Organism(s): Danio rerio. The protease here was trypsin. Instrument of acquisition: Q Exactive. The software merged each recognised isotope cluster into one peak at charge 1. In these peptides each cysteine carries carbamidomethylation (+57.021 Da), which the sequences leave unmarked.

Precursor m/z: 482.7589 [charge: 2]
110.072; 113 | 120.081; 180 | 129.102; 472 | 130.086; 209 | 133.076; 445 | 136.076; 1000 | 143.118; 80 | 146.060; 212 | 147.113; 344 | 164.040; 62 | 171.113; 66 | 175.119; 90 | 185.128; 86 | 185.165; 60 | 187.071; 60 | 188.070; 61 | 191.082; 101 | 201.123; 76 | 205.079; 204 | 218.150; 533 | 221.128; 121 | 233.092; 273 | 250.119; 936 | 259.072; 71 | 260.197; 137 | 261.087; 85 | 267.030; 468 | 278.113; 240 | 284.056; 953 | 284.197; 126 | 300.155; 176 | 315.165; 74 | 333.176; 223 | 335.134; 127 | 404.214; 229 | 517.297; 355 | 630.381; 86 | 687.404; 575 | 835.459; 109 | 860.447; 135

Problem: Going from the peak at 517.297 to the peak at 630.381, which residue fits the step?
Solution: The distance between the peaks is 113.084, which fits the residue mass of leucine or isoleucine (L/I), 113.084.

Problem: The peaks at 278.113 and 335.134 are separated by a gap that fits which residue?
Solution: The gap equals 57.021 and corresponds to glycine (G), which has a residue mass of 57.021.

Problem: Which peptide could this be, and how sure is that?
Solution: NYGILADAK
ID confidence: firm
Other candidates: none found

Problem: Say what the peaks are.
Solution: 147.113 is y1 | 218.150 is y2 | 333.176 is y3 | 404.214 is y4 | 517.297 is y5 | 630.381 is y6 | 687.404 is y7 | 278.113 is b2 | 335.134 is b3 | 129.102 is y1-H2O | 130.086 is y1-NH3 | 201.123 is y2-NH3 | 315.165 is y3-H2O | 261.087 is b2-NH3 | 250.119 is a2 | 143.118 is int. GI-CO | 171.113 is int. GI | 185.128 is int. LA | 187.071 is int. AD | 284.197 is int. GIL | 300.155 is int. LAD | 136.076 is Imm-Y

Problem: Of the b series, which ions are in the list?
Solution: b2 and b3.

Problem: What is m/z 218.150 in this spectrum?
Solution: m/z 218.150 is due to y2, that is, the last 2 residues (AK), charge 1+.

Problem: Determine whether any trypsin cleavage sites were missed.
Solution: The peptide contains none.

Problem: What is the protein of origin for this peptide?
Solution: Apoptosis inhibitor 5 (api5, R4GDP5), residues 11 to 19.